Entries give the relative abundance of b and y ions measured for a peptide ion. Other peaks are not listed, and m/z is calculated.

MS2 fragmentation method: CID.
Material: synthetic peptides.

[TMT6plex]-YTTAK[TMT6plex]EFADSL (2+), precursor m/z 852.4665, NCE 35
393.234 3 b1
494.281 2 b2
512.316 4 b5²⁺
576.837 12 b6²⁺
595.329 1 b3
650.371 11 b7²⁺
666.366 2 b4
685.890 6 b8²⁺
743.403 100 b9²⁺
786.919 18 b10²⁺
1023.624 1 b5
1038.567 2 y7
1109.604 2 y8
1210.652 2 y9
1311.699 4 y10

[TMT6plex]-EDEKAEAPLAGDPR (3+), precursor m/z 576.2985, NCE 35
175.119 4 y1
272.172 93 y2
359.213 1 b1
363.201 16 y7²⁺
387.199 2 y3
398.719 5 y8²⁺
401.711 2 b5²⁺
444.220 15 y4
463.241 1 y9²⁺
466.232 10 b6²⁺
498.759 4 y10²⁺
501.751 37 b7²⁺
515.257 8 y5
550.277 5 b8²⁺
562.807 5 y11²⁺
603.282 1 b3
606.819 10 b9²⁺
628.341 4 y6
642.338 20 b10²⁺
670.848 3 b11²⁺
725.394 37 y7
728.362 100 b12²⁺
731.377 4 b4
776.888 1 b13²⁺
796.431 13 y8
802.414 2 b5
925.474 3 y9
931.457 7 b6
996.511 1 y10
1002.494 21 b7

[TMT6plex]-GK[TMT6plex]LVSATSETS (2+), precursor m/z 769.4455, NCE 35
472.321 19 b5²⁺
507.839 22 b6²⁺
524.220 1 y5
558.363 25 b7²⁺
601.879 35 b8²⁺
644.450 7 b2
666.400 96 b9²⁺
682.289 2 y7
716.924 100 b10²⁺
757.534 5 b3
856.602 17 b4
943.634 7 b5
1014.671 8 b6
1115.719 6 b7
1202.751 3 b8
1331.793 3 b9